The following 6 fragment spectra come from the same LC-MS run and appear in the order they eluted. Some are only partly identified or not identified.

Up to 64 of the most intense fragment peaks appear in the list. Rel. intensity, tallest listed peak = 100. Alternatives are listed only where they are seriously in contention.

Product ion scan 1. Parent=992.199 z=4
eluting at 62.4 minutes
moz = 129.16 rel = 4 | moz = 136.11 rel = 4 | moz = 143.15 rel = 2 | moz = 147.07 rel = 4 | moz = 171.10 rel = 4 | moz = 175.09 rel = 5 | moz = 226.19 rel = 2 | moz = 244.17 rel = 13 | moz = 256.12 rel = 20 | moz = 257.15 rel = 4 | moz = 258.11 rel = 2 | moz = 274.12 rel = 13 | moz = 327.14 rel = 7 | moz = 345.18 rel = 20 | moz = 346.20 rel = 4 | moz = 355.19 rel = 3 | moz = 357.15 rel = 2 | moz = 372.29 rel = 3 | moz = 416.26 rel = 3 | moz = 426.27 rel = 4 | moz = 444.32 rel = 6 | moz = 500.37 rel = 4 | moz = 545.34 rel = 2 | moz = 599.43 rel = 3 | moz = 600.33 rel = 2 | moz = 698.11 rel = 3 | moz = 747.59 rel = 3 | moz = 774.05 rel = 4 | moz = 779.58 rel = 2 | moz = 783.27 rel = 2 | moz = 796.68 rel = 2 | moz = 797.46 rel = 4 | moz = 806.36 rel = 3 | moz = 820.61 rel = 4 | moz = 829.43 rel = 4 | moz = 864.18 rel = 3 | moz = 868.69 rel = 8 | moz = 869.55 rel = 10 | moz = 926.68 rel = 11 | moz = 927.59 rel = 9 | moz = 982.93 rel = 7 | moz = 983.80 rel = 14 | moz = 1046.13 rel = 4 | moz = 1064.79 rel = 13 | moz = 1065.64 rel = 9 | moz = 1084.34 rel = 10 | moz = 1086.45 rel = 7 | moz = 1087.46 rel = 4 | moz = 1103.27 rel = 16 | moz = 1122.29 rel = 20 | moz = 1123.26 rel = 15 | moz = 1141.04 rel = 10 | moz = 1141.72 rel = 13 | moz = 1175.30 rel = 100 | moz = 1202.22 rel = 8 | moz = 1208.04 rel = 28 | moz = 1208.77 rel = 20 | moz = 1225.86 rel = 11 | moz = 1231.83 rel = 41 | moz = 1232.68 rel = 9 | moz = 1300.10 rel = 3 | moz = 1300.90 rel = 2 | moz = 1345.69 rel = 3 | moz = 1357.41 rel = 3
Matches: {"SSVAVTNGGVEHDLDQIDYIDSCTTEEEEN[Deamidated]DVKQPK": "uncertain", "SSVAVTN[Deamidated]GGVEHDLDQIDYIDSCTTEEEENDVKQPK": "outside chance"}
From protein: DISP complex protein LRCH3 (Lrch3, Q8BVU0); Location: 359-394
Peaks accounted for, assuming the first: y_1-H2O = 129.16, immonium Y = 136.11, b_2 = 175.09, y_2-H2O = 226.19, y_2 = 244.17, b_3-H2O = 256.12, b_3 = 274.12, b_4-H2O = 327.14, b_4 = 345.18, y_3-NH3 = 355.19, y_3 = 372.29, a_5 = 416.26, b_5-H2O = 426.27, b_5 = 444.32, y_4 = 500.37, b_6 = 545.34, y_5 = 599.43, y_7 = 829.43, y_15++ = 869.55, y_18++ = 1064.79, y_28+++ = 1084.34, y_29+++ = 1103.27, y_19++ = 1122.29, y_31+++ = 1175.30, y_32+++ = 1208.04, y_33+++ = 1231.83, y_11 = 1345.69, y_23++ = 1357.41

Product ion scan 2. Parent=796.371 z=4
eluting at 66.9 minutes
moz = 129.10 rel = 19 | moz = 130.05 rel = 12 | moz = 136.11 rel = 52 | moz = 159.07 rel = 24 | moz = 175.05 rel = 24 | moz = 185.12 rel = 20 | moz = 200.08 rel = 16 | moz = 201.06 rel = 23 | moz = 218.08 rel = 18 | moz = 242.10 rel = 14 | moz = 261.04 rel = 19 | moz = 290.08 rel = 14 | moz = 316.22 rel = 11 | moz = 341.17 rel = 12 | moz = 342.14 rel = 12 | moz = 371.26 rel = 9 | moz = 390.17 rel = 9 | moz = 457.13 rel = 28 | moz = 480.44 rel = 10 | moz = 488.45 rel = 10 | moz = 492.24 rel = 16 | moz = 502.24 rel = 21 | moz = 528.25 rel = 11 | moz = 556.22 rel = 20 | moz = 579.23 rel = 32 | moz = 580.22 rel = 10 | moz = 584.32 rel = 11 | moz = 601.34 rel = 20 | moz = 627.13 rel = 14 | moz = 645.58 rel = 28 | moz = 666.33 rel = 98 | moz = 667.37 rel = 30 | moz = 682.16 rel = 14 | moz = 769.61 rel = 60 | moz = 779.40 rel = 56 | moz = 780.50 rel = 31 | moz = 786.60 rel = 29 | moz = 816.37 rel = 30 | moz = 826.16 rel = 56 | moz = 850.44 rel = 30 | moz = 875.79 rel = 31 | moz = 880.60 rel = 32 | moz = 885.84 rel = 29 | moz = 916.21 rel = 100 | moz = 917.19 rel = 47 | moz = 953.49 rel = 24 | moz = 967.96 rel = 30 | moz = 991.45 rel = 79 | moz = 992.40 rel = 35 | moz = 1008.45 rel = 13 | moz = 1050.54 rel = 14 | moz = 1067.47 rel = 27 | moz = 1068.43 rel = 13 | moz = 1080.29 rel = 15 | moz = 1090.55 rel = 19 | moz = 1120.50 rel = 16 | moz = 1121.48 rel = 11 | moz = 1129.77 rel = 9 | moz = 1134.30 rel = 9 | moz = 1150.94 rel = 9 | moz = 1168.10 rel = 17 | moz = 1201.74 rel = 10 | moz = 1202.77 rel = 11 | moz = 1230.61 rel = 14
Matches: {"FNIHNKYEDYNVIVTTYNCAISSSDDR with an M+1 precursor": "probable"}
Formula: C138H205N37O48S; Monoisotopic mass: 3180.4458 Da; Intensity explained: 39%; From protein: SWI/SNF-related matrix-associated actin-dependent regulator of chromatin subfamily A containing DEAD/H box 1 (Smarcad1, Q04692); Location: 583-609; Stretches of unproven order: F1-V12, S24-D25
Peaks accounted for: immonium Y = 136.11, y_1 = 175.05, y_2 = 290.08, y_7++ = 390.17, y_4 = 492.24, y_5 = 579.23, y_5 13C = 580.22, b_14+++ = 584.32, y_6 = 666.33, y_6 13C = 667.37, b_12++ = 769.61, y_7 = 779.40, y_7 13C = 780.50, b_13++ = 826.16, y_8 = 850.44, b_14++ = 875.79, y_9 = 953.49, y_10 = 1067.47, y_11 = 1230.61

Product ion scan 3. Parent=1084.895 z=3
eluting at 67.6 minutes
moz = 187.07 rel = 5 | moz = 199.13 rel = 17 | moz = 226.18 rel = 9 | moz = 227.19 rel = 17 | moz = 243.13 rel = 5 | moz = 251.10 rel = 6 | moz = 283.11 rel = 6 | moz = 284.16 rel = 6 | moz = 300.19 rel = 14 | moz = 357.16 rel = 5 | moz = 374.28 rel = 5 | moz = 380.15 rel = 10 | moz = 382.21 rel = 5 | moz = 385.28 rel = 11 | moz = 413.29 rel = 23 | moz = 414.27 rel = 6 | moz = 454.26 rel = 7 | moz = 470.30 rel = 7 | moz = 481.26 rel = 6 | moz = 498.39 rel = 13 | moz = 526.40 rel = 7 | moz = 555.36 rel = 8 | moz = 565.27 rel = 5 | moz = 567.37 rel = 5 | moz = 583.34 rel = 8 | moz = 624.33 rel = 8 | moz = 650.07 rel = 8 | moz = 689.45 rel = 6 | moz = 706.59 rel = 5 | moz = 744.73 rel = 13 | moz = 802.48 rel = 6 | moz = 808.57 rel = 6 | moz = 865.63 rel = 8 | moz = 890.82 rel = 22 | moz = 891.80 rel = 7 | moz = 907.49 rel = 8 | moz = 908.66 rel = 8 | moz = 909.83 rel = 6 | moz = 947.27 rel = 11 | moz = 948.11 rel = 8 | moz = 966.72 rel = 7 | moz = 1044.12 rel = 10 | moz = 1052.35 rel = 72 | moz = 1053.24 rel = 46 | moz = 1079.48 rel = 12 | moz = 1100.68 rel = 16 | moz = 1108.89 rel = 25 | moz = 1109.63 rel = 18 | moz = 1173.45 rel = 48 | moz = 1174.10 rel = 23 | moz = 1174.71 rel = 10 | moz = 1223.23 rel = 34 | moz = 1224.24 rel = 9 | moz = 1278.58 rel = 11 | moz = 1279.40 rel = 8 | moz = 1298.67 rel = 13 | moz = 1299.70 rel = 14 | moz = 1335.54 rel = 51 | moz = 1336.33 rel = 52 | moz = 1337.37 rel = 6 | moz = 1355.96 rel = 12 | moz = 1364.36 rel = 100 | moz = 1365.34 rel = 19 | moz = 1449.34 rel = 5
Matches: {"ILEGLGPQVELPLYNQPSDTRQ[Deamidated]YHENIK": "uncertain", "ILEGLGPQVELPLYN[Deamidated]QPSDTRQYHENIK": "outside chance", "ILEGLGPQVELPLYNQ[Deamidated]PSDTRQYHENIK": "outside chance", "ILEGLGPQVELPLYNQPSDTRQYHEN[Deamidated]IK": "outside chance"}
Peaks accounted for, assuming the first: a_2 = 199.13, b_2 = 227.19, y_3-NH3 = 357.16, y_3 = 374.28, a_4 = 385.28, b_4 = 413.29, b_4 13C = 414.27, a_5 = 498.39, b_5 = 526.40, a_6 = 555.36, b_6-H2O = 565.27, b_6 = 583.34, y_12++ = 744.73, b_8 = 808.57, y_22+++ = 890.82, b_9 = 907.49, y_15++ = 947.27, y_17++ = 1052.35, y_18++ = 1108.89, y_19++ = 1173.45, y_20++ = 1223.23, y_21-NH3++ or y_21-H2O++ = 1278.58, y_22++ = 1335.54, y_23++ = 1364.36, y_25++ = 1449.34

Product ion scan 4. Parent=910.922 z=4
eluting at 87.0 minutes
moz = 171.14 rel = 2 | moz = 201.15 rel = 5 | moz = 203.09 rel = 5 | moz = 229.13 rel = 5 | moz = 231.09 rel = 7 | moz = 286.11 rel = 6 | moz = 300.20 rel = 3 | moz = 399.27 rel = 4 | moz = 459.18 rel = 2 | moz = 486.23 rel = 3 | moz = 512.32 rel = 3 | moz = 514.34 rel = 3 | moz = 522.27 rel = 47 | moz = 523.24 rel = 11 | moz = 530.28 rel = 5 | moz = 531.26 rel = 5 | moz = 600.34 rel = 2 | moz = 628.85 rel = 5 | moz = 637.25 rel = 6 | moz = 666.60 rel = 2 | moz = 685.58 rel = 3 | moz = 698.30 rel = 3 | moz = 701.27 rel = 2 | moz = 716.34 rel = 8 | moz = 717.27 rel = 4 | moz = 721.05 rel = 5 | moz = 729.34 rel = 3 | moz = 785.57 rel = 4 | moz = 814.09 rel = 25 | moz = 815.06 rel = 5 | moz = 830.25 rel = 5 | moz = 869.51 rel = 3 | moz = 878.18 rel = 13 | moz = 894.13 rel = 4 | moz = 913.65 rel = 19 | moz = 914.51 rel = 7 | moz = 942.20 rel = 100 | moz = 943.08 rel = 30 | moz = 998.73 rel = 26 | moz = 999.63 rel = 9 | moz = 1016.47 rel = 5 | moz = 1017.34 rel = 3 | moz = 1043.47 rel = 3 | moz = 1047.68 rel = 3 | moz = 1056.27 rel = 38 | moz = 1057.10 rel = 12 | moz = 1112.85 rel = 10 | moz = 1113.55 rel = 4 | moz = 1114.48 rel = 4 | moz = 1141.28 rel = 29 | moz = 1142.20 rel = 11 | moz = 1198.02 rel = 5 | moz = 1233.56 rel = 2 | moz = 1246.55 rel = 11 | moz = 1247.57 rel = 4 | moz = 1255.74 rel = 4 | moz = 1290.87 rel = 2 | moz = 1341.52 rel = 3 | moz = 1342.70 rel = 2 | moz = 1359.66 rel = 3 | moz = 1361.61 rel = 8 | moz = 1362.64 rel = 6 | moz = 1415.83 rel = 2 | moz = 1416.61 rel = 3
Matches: {"TEPMAWNETADLGLDIGAQGEALGYRQDDPSYR with an M+1 precursor": "uncertain", "TEPMAWNETADLGLDIGAQ[Deamidated]GEALGYRQDDPSYR": "outside chance"}
From protein: Catenin beta-1 (Ctnnb1, Q02248); Location: 685-717
Peaks accounted for, assuming the first: a_2 = 203.09, b_2 = 231.09, a_3 = 300.20, b_4 = 459.18, y_4 = 522.27, y_4 13C = 523.24, b_5 = 530.28, y_9++ = 600.34, y_5 = 637.25, b_6-H2O = 698.30, b_6 = 716.34, b_6 13C = 717.27, y_14++ = 814.09, b_7 = 830.25, y_15++ = 878.18, y_16++ = 913.65, y_17++ = 942.20, y_18++ = 998.73, b_9-NH3 = 1043.47, y_19++ = 1056.27, y_20++ = 1112.85, b_10-H2O = 1113.55, b_10-NH3 = 1114.48, y_21++ = 1141.28, b_11 = 1246.55, b_11 13C = 1247.57, y_24++ = 1290.87, b_12 = 1359.66, b_13 = 1416.61

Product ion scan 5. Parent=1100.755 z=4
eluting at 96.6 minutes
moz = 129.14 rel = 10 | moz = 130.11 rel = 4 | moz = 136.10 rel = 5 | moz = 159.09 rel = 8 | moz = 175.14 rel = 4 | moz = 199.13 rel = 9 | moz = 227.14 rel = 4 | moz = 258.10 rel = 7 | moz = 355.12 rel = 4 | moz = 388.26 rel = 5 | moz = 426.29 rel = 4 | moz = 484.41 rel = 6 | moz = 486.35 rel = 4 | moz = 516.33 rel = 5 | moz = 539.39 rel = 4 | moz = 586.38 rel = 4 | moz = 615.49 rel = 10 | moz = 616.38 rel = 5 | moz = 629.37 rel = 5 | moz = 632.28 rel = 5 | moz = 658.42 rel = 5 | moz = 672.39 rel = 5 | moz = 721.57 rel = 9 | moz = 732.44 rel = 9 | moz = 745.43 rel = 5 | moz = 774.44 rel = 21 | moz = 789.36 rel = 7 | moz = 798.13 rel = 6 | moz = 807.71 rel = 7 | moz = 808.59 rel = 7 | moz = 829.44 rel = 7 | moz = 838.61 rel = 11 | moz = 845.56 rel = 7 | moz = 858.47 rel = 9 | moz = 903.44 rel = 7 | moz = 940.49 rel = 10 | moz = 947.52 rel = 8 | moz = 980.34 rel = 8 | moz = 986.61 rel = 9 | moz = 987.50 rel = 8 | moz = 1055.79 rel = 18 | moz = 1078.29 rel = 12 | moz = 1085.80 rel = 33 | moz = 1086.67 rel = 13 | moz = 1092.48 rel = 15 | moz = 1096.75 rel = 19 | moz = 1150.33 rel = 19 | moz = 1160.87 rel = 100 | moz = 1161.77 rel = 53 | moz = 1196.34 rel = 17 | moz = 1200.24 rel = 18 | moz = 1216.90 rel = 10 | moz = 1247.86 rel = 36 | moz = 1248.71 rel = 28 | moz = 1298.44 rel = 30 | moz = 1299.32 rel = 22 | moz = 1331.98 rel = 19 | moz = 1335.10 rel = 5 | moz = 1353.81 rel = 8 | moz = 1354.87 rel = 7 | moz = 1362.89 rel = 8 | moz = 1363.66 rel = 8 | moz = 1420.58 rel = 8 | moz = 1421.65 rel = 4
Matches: {"LLKEMGWQEDSEN[Deamidated]DETCAPLTEDEMREFQVISEQLQK": "outside chance", "LLKEMGWQ[Deamidated]EDSENDETCAPLTEDEMREFQVISEQLQK": "outside chance", "LLKEMGWQEDSENDETCAPLTEDEMREFQVISEQLQK with an M+1 precursor": "outside chance", "LLKEMGWQEDSENDETCAPLTEDEMREFQ[Deamidated]VISEQLQK": "outside chance"}
From protein: Vasculin (Gpbp1, Q6NXH3); Location: 388-424
Peaks accounted for, assuming the first: y_1-H2O = 129.14, immonium W = 159.09, a_2 = 199.13, b_2 = 227.14, y_2-NH3 = 258.10, b_3 = 355.12, y_3 = 388.26, b_4 = 484.41, y_4 = 516.33, b_5 = 615.49, b_5 13C = 616.38, b_6 = 672.39, y_6 = 732.44, y_19+++ = 774.44, y_7 = 845.56, b_7 = 858.47, y_15++ = 940.49, y_24+++ = 947.52, b_8 = 986.61, y_19++ = 1160.87, y_20++ = 1196.34, y_21++ = 1247.86, y_22++ = 1298.44, y_23-H2O++ = 1353.81, y_23++ = 1362.89, y_24++ = 1420.58

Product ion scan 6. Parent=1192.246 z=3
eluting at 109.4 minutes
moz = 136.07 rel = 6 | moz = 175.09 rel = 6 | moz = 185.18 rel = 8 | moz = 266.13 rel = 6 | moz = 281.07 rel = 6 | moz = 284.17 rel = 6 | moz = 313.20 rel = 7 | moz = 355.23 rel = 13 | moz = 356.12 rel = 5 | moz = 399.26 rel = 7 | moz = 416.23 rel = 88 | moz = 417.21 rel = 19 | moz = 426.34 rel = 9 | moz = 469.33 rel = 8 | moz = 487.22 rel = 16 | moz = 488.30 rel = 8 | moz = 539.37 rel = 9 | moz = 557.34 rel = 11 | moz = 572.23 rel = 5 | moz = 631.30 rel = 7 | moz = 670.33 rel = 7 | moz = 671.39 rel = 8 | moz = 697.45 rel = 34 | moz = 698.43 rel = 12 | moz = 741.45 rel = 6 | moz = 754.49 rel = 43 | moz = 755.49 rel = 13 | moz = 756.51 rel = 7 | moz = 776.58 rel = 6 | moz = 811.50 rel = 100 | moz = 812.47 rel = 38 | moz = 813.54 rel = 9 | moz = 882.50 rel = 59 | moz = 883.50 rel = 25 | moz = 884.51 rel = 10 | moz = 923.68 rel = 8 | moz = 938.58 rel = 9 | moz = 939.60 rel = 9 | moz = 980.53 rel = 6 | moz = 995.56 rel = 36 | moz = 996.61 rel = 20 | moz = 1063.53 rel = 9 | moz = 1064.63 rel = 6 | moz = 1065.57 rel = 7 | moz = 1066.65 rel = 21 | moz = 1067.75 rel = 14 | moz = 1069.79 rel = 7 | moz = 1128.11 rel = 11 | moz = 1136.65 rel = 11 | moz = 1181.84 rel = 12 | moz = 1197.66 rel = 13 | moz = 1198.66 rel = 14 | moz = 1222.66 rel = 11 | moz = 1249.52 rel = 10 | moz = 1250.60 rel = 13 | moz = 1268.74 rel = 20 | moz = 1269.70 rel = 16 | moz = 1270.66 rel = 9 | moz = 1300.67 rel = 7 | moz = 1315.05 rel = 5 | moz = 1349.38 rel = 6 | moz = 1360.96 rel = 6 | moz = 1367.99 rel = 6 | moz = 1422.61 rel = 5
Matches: {"LASM[Oxidation]LDSDTEGEGDIGSTINPSVAMAIAGGPLAPGSR with an M+1 precursor": "uncertain", "LASMLDSDTEGEGDIGSTINP[Oxidation]SVAMAIAGGPLAPGSR with an M+1 precursor": "outside chance"}
From protein: Dedicator of cytokinesis protein 6 (Dock6, Q8VDR9); Location: 1225-1261
Peaks accounted for, assuming the first: y_1 = 175.09, b_2 = 185.18, y_4-NH3 = 399.26, y_4 = 416.23, y_4 13C = 417.21, y_5-H2O = 469.33, y_5 = 487.22, y_7 = 697.45, y_7 13C = 698.43, y_8 = 754.49, y_8 13C = 755.49, y_17++ = 776.58, y_9 = 811.50, y_9 13C = 812.47, y_10 = 882.50, y_10 13C = 883.50, y_11 = 995.56, y_11 13C = 996.61, y_12 = 1066.65, y_12 13C = 1067.75, b_11 = 1136.65, y_13 = 1197.66, y_14 = 1268.74, y_14 13C = 1269.70, y_15 = 1367.99

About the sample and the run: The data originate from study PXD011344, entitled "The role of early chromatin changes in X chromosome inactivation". The biological material was derived from Mus musculus. Recorded for this sample: strain: TX1072 female embryonic stem cell line or derived clone; material: embryonic stem cell nuclear extract; extract: anti-FLAG immunoprecipitation, on-bead digest. Digestion of the proteins employed trypsin. Data were collected with HCD fragmentation on Orbitrap Fusion. MS2 resolution: low (0.5 m/z tolerance).